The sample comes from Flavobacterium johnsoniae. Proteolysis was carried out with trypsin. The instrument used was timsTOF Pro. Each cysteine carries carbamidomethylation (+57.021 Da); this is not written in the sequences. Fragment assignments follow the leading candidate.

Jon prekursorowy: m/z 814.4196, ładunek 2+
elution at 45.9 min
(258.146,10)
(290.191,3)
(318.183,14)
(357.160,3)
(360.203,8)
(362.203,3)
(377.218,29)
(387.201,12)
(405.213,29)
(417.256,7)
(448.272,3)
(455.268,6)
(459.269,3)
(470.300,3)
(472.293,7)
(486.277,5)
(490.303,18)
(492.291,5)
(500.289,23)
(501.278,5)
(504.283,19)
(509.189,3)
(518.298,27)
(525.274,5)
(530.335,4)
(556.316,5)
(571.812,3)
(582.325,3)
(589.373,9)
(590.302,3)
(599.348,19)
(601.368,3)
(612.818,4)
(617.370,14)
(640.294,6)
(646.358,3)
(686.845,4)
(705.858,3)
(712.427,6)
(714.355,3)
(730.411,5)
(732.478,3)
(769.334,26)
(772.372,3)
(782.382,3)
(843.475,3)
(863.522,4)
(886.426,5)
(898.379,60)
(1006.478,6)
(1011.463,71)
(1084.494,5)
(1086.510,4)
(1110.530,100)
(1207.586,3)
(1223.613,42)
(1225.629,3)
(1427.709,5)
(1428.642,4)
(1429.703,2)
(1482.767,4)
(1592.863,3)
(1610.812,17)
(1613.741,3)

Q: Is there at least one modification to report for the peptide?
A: No.

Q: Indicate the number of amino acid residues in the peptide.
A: Number of residues: 14.

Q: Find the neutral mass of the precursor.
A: Neutral mass = 2 × (m/z − 1.00728) = 1626.825 Da.

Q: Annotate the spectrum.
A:
362.203,y3 +TNK
640.294,y5 +DY
769.334,y6 +E
898.379,y7 +E
1011.463,y8 +I
1110.530,y9 +V
1223.613,y10 +I
1427.709,y12 +GF
714.355,y12^2+
258.146,b3 +SIG
405.213,b4 +F
518.298,b5 +I
617.370,b6 +V
387.201,b4-H2O
500.289,b5-H2O
599.348,b6-H2O
377.218,a4
490.303,a5
589.373,a6
318.183,int. IGF
509.189,int. EDYT

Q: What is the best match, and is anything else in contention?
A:
1. SIGFIVIEEDYTNK, 0.99

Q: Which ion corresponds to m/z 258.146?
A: m/z 258.146 corresponds to b3, i.e. the first 3 residues (SIG), charge 1+.

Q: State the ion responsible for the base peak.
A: m/z 1110.530 is assigned as y9, that is, the last 9 residues (VIEEDYTNK), charge 1+.